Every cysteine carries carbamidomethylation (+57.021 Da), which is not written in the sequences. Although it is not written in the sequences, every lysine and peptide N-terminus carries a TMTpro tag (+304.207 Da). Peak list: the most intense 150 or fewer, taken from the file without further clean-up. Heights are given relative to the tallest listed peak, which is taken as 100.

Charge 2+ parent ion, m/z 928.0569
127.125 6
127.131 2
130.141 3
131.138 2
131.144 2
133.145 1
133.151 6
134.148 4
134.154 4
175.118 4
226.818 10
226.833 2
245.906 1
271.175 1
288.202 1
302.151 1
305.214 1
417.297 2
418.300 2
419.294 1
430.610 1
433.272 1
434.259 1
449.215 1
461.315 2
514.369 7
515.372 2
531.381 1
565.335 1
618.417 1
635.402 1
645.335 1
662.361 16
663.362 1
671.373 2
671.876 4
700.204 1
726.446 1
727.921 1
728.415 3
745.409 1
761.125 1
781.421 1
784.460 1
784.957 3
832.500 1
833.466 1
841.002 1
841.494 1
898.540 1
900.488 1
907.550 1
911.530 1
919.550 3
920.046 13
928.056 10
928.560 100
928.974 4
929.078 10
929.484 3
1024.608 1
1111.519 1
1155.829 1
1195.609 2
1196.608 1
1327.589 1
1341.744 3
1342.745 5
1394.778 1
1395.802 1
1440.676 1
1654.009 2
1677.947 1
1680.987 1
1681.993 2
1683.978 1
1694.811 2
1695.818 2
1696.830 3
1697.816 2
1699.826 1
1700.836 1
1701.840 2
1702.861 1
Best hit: RLQELNAPDIIIR - confident
Chemical formula: C76[13C]7H144N22[15N]2O23 | Calculated monoisotopic mass: 1854.1012 Da | Share of listed intensity explained: 31% | Order not shown by the fragments: L2-E4, N6-A7, P8-D9
Fragment assignments:
- b9-H2O++, 662.361
- parent++, 928.056
- y4, 514.369
- reporter, 127.125
- reporter, 133.151
- reporter, 134.148
- b9++ M+1, 671.876
- reporter, 134.154
- y1, 175.118
- reporter, 130.141
- b9, 1341.744
- parent-NH3++, 919.550
- b9++, 671.373
- reporter, 127.131
- y4 M+1, 515.372
- reporter, 131.144
- b1, 461.315
- reporter, 131.138
- reporter, 133.145
- b10++, 727.921
- whole tag, 305.214
- b11++, 784.460
- b7++, 565.335
- y8, 911.530
- y12, 1394.778
- y6, 726.446
- b12, 1680.987
- y2-NH3, 271.175
- y9, 1024.608
- b12++, 841.002
- y2, 288.202

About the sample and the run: Source species: Bdellovibrio bacteriovorus HD100. The sample: strain: HD100 and K-12 MG1655; material: cell pellet; genotype: wild type; medium: Ca/HEPES buffer. Cleaved with trypsin. MS used: Orbitrap Fusion Lumos.